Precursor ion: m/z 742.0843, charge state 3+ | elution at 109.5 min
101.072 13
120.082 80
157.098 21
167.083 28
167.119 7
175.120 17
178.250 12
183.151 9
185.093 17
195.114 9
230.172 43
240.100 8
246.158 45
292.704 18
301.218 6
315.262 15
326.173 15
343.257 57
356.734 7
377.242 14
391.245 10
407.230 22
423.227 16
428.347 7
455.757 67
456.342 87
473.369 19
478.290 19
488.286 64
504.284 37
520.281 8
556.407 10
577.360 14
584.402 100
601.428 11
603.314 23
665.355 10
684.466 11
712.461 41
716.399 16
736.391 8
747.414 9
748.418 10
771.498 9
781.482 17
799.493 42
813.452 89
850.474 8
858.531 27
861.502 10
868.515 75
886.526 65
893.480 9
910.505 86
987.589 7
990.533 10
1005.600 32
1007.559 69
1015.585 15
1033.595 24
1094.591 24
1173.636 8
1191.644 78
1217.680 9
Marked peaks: 101.072: immonium Q | 120.082: immonium F | 157.098: internal PS-CO | 167.083: internal PS-H2O | 167.119: internal PP-CO | 175.120: y1 | 185.093: internal PS | 195.114: internal PP | 230.172: cleaved tag | 246.158: y2 | 315.262: a1 | 326.173: internal PLD | 343.257: b1 | 407.230: y7 2+ | 423.227: internal PPLD | 428.347: a2 | 455.757: y8 2+ | 456.342: b2 | 488.286: y4 | 504.284: y9 2+ | 520.281: internal PPPLD | 556.407: a3 | 584.402: b3 | 603.314: y5 | 665.355: internal PPLDLE | 684.466: a4 | 712.461: b4 | 716.399: y6 | 771.498: a5 | 781.482: b5-H2O | 799.493: b5 | 813.452: y7 | 858.531: a6 | 868.515: b6-H2O | 886.526: b6 | 893.480: y8-NH3 | 910.505: y8 | 990.533: y9-NH3 | 1005.600: a7 | 1007.559: y9 | 1015.585: b7-H2O | 1033.595: b7 | 1094.591: y10 | 1173.636: y11-H2O | 1191.644: y11 | 1217.680: b9
Suggested sequence: (tmt)-LLQQSSFPSPPPLDLEAR (near certain, 99%)
Elemental formula: C98[13C]4H163N24[15N]O30 | Precursor error: +9.4 ppm | Share of listed intensity explained: 89% | Cleavages seen: 16 of 17 | Protein's organism: Desulfitobacterium hafniense | Measured neutral mass: 2223.231 Da | Order not shown by the fragments: L15-E16

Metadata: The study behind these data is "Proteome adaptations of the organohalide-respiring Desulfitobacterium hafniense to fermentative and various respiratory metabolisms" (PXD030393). Material from Desulfitobacterium hafniense DCB-2 was analysed. The digestion used trypsin. Acquired on Orbitrap Fusion Lumos with HCD.